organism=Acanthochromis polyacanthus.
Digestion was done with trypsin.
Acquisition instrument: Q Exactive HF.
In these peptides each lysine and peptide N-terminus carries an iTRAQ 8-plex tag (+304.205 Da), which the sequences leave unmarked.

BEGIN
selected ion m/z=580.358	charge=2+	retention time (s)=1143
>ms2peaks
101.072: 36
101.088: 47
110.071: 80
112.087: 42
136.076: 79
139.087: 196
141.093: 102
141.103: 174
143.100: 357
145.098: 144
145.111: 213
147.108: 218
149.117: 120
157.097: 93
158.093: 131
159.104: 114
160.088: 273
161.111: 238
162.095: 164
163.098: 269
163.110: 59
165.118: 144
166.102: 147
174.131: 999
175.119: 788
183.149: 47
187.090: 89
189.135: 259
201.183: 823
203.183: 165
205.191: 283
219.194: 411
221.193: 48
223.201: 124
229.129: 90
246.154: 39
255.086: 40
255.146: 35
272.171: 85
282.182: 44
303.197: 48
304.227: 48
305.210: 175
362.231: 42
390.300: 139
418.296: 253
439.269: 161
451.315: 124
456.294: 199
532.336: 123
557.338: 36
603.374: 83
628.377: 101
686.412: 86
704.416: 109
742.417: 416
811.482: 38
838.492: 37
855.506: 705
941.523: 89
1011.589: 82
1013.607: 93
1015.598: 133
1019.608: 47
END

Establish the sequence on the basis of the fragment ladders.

With a charge of 2+, the precursor at m/z 580.358 amounts to 1158.701 Da as a neutral molecule.

Here is the y series, read from the C-terminus and starting from water plus a proton (19.018):
y1 175.119: +156.101 = R
y2 246.154: +71.035 = A
y4 456.294: +210.140 = a gap, perhaps L/I + P
y5 557.338: +101.044 = T
y6 628.377: +71.039 = A
y7 742.417: +114.040 = N
Between the last y ion and the whole peptide (MH+): 417.29 = L/I with the terminal +304.21

b-ion ladder, read starting at the N-terminus, from a single proton (1.007):
b1 418.296: +417.289 = L/I with the terminal +304.21
b2 532.336: +114.040 = N
b3 603.374: +71.038 = A
b4 704.416: +101.042 = T

That gives LNAT{210.140}AR; these steps do not settle the rest. Any L could be I.

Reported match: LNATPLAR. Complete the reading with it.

210.140 Da is PL, whose residues add up to 210.137.
The peptide's calculated mass is 1158.703 Da.

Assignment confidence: 0.99
What each peak is: 112.087 R-NH3 immonium, 158.093 y1-NH3, 175.119 y1, 229.129 y2-NH3, 246.154 y2, 282.182 int. PLA, 305.210 cleaved tag, 390.300 a1, 418.296 b1, 439.269 y4-NH3, 456.294 y4, 532.336 b2, 557.338 y5, 603.374 b3, 628.377 y6, 686.412 b4-H2O, 704.416 b4, 742.417 y7